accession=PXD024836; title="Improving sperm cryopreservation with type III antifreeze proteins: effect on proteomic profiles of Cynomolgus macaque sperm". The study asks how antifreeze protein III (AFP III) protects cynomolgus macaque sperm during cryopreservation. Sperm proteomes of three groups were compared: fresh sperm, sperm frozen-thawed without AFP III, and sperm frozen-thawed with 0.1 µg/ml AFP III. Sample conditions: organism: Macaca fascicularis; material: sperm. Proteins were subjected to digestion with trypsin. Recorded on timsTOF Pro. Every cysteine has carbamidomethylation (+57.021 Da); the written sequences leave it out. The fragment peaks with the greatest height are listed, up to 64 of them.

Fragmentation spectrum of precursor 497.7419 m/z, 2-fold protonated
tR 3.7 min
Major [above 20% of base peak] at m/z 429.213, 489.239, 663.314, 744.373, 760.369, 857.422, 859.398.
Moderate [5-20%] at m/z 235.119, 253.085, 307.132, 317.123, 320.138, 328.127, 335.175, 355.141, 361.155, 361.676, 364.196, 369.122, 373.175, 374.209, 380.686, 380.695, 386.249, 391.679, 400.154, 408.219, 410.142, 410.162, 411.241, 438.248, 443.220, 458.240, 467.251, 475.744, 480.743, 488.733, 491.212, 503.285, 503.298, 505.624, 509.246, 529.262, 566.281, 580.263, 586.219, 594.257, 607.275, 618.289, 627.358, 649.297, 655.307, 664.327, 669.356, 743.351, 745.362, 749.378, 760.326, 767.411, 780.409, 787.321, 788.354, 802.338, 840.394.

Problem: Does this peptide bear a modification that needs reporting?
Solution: No modifications to list.

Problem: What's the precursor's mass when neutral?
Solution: Using (m/z − 1.00728) × 2, the mass is 993.469 Da.

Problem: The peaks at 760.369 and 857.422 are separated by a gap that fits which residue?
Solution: The gap amounts to 97.053; the matching residue is proline (P) at residue mass 97.053.

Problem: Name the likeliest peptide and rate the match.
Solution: HPPCLSQR
Posterior probability: 0.95

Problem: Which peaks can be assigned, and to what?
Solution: 235.119 is b2 | 355.141 is internal-PPC | 373.175 is y3-17 | 380.695 is y6^2 | 429.213 is y7^2 | 488.733 is precursor-18^2 | 489.239 is precursor-17^2 | 503.298 is y4 | 663.314 is y5 | 743.351 is y6-17 | 760.369 is y6 | 840.394 is y7-17 | 857.422 is y7

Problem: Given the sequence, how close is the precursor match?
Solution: Calculated m/z: 497.7480; error: -12.2 ppm.

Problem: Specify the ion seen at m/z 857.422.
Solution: Assignment for m/z 857.422: y7, i.e. the last 7 residues (PPCLSQR), charge 1+.

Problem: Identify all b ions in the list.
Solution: b2.